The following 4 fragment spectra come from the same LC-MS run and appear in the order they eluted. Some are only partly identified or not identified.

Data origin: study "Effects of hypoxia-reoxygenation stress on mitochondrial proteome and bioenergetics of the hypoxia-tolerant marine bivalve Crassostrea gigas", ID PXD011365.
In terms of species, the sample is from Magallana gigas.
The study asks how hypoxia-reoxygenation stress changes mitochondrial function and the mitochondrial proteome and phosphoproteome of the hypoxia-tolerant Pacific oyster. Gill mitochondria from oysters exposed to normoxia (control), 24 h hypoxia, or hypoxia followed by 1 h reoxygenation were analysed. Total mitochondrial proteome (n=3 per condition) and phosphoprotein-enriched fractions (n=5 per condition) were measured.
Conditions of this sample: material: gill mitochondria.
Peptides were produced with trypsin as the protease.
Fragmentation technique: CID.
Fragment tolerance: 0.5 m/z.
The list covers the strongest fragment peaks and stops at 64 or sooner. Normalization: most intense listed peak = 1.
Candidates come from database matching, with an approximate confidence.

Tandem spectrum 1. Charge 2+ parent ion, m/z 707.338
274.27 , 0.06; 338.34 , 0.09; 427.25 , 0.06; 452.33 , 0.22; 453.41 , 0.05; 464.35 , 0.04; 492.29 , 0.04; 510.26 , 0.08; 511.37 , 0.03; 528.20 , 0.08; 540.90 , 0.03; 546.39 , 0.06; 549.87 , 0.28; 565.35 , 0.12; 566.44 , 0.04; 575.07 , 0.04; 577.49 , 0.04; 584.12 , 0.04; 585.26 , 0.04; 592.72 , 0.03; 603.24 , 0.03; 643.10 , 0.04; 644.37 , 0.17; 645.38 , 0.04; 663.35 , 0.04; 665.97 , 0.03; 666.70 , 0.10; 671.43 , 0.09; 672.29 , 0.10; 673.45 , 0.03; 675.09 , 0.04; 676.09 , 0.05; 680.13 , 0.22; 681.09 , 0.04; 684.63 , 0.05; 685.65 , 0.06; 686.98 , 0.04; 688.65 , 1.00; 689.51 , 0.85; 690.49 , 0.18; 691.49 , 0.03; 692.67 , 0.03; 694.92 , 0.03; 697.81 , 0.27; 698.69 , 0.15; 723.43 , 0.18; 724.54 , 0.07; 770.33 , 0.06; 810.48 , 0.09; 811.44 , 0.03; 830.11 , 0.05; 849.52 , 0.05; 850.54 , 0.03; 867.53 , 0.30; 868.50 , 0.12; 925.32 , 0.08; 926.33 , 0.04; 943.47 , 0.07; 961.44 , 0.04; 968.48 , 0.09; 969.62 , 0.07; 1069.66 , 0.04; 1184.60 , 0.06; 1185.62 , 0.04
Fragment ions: 338.34 (y2); 427.25 (b4-H2O); 452.33 (y3); 453.41 (y3 isotope); 528.20 (b5-H2O); 546.39 (b5); 565.35 (y4); 566.44 (y4 isotope); 603.24 (b6); 672.29 (b7-H2O); 673.45 (b7-H2O isotope); 697.81 (precursor-H2O++); 723.43 (y6); 724.54 (y6 isotope); 810.48 (y7); 811.44 (y7 isotope); 849.52 (y8-H2O); 867.53 (y8); 868.50 (y8 isotope); 943.47 (b10-H2O); 961.44 (b10); 968.48 (y9); 1069.66 (y10); 1184.60 (y11); 1185.62 (y11 isotope)
Putative peptide: EVDTTGSGTINYR isolated at M+1 99%
Molecular formula: C58H93N17O24
Neutral mass: 1412.661 Da (M+1 peak)
Residues the ladder does not order: E1-V2, G8-T9, Y12-R13

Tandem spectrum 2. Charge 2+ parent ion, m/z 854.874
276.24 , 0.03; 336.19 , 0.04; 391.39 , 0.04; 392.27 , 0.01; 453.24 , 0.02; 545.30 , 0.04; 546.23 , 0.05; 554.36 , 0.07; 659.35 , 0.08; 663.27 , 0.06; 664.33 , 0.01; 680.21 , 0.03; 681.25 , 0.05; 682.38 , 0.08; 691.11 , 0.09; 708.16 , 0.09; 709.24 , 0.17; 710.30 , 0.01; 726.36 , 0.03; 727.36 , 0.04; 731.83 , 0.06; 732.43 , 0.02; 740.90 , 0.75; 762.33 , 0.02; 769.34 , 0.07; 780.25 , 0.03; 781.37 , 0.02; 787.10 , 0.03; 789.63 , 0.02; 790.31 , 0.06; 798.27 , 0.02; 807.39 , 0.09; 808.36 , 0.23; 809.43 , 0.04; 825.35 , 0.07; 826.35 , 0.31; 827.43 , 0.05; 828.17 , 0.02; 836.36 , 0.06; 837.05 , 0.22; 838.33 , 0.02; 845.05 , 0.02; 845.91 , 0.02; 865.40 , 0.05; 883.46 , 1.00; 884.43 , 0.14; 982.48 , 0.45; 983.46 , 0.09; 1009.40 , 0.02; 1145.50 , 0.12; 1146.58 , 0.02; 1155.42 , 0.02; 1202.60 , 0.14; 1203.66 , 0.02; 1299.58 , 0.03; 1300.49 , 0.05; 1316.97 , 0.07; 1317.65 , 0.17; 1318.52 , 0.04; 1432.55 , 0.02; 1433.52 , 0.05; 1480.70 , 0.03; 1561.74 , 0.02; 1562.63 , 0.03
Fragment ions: 276.24 (y2); 391.39 (y3); 546.23 (b5-H2O); 554.36 (y4); 659.35 (y12++); 682.38 (y5); 709.24 (b6-H2O); 727.36 (b6); 731.83 (y13-H2O++); 740.90 (y13++); 769.34 (y6); 790.31 (y14++); 808.36 (b7-H2O or y7-H2O); 826.35 (y7); 827.43 (y7 isotope); 883.46 (y8); 884.43 (y8 isotope); 982.48 (y9); 983.46 (y9 isotope); 1145.50 (y10); 1146.58 (y10 isotope); 1155.42 (b11); 1202.60 (y11); 1203.66 (y11 isotope); 1299.58 (y12-H2O); 1317.65 (y12); 1433.52 (b13); 1480.70 (y13); 1561.74 (y14-H2O)
Putative peptide: EVYN(deam)GYVGGSQYDEK 25%; or something unlisted 75%
Neutral mass: 1707.733 Da

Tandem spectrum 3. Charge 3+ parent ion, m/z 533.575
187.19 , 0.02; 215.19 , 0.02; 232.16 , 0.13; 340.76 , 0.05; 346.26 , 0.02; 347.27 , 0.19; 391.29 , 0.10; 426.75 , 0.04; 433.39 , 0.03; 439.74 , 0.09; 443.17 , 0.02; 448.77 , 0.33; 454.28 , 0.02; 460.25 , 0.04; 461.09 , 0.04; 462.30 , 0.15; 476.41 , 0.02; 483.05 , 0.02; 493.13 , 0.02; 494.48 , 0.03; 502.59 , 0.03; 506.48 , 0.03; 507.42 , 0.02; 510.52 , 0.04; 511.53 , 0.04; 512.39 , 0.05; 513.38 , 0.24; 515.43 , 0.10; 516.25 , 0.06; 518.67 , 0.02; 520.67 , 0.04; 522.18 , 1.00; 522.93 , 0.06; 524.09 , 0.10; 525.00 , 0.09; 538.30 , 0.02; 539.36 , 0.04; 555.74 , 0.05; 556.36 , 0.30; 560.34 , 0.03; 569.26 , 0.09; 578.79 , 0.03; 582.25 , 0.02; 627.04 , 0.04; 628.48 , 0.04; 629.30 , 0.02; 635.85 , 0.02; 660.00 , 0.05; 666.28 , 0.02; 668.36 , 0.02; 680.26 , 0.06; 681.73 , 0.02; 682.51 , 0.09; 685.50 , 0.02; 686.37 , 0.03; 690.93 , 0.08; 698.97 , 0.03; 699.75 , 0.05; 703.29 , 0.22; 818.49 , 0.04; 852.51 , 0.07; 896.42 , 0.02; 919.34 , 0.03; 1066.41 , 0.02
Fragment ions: 215.19 (y2-NH3); 232.16 (y2); 347.27 (y3); 391.29 (y7++); 439.74 (y8-H2O++); 443.17 (b4); 448.77 (y8++); 460.25 (b8++); 462.30 (y4); 513.38 (y9-H2O++); 522.18 (y9++); 538.30 (b5-H2O); 539.36 (b5-NH3); 556.36 (b5); 569.26 (b10++); 578.79 (y10++); 680.26 (y6); 685.50 (b6-H2O); 686.37 (b6-NH3); 699.75 (y12++); 703.29 (b6); 818.49 (b7); 896.42 (y8); 919.34 (b8)
Putative peptide: VTQNLFDTM(ox)ADN(deam)GR 98%
Molecular formula: C65H103N19O26S
Neutral mass: 1597.703 Da
Residues the ladder does not order: V1-T2, Q3-N4, M9-A10, G13-R14

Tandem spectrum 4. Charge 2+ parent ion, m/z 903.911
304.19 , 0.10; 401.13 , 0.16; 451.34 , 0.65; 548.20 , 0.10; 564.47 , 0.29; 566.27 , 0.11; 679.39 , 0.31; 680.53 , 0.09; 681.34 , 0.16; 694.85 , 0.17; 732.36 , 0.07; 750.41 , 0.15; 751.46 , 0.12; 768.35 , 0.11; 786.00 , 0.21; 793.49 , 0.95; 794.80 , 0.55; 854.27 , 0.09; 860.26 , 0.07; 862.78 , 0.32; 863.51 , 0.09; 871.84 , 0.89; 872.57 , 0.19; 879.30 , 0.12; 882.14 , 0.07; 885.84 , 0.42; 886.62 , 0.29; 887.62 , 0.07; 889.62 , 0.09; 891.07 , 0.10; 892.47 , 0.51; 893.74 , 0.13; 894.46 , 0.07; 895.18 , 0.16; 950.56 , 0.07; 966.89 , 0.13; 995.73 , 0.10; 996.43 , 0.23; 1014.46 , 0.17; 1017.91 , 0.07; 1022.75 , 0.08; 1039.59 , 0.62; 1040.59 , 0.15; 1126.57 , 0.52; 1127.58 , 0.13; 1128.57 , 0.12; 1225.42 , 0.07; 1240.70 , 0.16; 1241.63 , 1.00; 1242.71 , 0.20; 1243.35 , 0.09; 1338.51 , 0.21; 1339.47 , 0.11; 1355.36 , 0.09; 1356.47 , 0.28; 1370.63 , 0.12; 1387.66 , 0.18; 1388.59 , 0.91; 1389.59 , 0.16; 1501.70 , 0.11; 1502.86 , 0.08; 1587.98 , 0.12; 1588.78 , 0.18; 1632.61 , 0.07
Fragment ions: 566.27 (y5); 681.34 (b6 or y6); 750.41 (b7-H2O); 768.35 (b7); 794.80 (y7); 895.18 (precursor-H2O++); 1039.59 (y10); 1040.59 (y10 isotope); 1126.57 (y11 or b11); 1241.63 (b12); 1242.71 (b12 isotope); 1370.63 (b13-H2O); 1388.59 (b13); 1389.59 (b13 isotope); 1501.70 (y14); 1502.86 (y14 isotope)
Putative peptide: GTFDEMSTSGIDFSSLL 80%; or something unlisted 20%
Neutral mass: 1805.807 Da